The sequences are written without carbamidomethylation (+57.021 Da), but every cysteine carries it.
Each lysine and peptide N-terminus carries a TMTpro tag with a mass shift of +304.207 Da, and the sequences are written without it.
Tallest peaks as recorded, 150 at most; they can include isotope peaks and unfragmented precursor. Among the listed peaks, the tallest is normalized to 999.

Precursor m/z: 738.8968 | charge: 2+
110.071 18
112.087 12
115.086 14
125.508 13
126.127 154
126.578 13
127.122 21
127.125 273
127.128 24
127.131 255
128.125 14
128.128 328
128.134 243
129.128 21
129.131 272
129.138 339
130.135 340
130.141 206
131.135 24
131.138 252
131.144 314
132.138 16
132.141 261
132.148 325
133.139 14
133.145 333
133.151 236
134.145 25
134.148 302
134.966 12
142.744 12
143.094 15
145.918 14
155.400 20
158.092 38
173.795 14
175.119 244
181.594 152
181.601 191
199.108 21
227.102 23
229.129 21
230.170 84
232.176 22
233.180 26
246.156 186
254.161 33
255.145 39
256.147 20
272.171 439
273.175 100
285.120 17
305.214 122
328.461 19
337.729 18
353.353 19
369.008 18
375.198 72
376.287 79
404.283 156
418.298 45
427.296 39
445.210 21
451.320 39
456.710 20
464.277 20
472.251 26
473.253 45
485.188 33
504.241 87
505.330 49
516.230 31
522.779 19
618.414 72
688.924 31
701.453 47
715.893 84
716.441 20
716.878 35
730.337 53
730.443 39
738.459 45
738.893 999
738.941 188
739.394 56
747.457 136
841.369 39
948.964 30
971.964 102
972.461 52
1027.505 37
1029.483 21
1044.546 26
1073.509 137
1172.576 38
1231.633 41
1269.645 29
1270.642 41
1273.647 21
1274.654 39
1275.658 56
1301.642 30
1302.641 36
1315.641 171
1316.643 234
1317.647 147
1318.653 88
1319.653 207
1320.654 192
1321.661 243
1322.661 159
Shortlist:
- VTLT[Formyl]PEEEAR [high]
Mods: formylation on T4 | Elemental formula: C57[13C]7H106N14[15N]2O23 | Intensity explained: 63% | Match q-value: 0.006 | From protein: L-lactate dehydrogenase A chain (Ldha, P06151) | Neutral mass: 1475.779 Da
Annotated peaks: 738.893 prec++, 130.135 reporter, 129.138 reporter, 133.145 reporter, 128.128 reporter, 132.148 reporter, 131.144 reporter, 134.148 reporter, 127.125 reporter, 129.131 reporter, 132.141 reporter, 127.131 reporter, 131.138 reporter, 175.119 y1, 128.134 reporter, 133.151 reporter, 130.141 reporter, 246.156 y2, 404.283 b1, 126.127 reporter, 1073.509 y9, 747.457 b4, 305.214 cleaved tag, 504.241 y4, 376.287 a1, 375.198 y3, 618.414 b3, 739.394 prec++ M+1, 730.337 y6, 505.330 b2, 1231.633 b8, 841.369 y7-H2O, 158.092 y1-NH3, 485.188 internal T[Formyl]PEE, 134.145 reporter, 131.135 reporter, 127.128 reporter, 129.128 reporter, 127.122 reporter, 229.129 y2-NH3, 132.138 reporter, 133.139 reporter, 128.125 reporter, 112.087 immonium R-NH3

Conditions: Source organism: Mus musculus. The sample: material: liver; mixed channels: liver from 8 mouse strains (129S1/SvImJ, A/J, C57BL/6J, CAST/EiJ, NOD/ShiLtJ, NZO/HlLtJ, PWK/PhJ, WSB/EiJ). Protease used: trypsin. Instrument: Orbitrap Eclipse, HCD.